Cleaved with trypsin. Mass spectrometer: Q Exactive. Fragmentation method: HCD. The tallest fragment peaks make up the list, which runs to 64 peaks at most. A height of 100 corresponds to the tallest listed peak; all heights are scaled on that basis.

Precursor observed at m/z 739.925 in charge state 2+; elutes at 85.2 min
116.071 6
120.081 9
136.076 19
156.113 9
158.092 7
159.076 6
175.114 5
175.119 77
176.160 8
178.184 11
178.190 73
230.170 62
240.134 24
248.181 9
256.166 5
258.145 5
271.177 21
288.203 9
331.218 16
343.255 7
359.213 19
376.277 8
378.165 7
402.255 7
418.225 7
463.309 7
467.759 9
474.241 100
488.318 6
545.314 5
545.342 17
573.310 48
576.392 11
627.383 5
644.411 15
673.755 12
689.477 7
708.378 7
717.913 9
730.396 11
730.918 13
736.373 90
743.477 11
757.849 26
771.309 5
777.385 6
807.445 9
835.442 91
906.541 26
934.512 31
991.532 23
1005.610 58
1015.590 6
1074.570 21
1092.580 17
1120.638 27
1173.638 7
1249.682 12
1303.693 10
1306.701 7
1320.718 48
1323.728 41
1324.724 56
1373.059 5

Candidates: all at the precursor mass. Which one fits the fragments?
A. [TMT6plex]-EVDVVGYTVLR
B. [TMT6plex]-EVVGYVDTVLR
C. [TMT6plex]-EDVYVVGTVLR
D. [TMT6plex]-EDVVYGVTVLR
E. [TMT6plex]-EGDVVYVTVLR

C fits best. In terms of matched b and y ions, the counts are 9 for A, 7 for B, 17 for C, 13 for D and 7 for E.

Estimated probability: 0.99
Interpreted peaks: {"immonium Y": 136.08, "y(1)-17": 158.09, "int(GT)": 159.08, "y(1)": 175.12, "intact tag": 230.17, "int(VGT-18)": 240.13, "int(VVG)": 256.17, "int(VGT)": 258.15, "y(2)-17": 271.18, "y(2)": 288.20, "a(1)": 331.22, "b(1)": 359.21, "int(DVY)": 378.17, "b(2)": 474.24, "y(4)": 488.32, "a(3)": 545.31, "y(5)": 545.34, "b(3)": 573.31, "y(6)-17": 627.38, "y(6)": 644.41, "a(4)": 708.38, "prec-18^2+": 730.92, "b(4)": 736.37, "y(7)": 743.48, "a(5)": 807.45, "b(5)": 835.44, "y(8)": 906.54, "b(6)": 934.51, "b(7)": 991.53, "y(9)": 1005.61, "b(8)-18": 1074.57, "b(8)": 1092.58, "y(10)": 1120.64, "b(9)-18": 1173.64}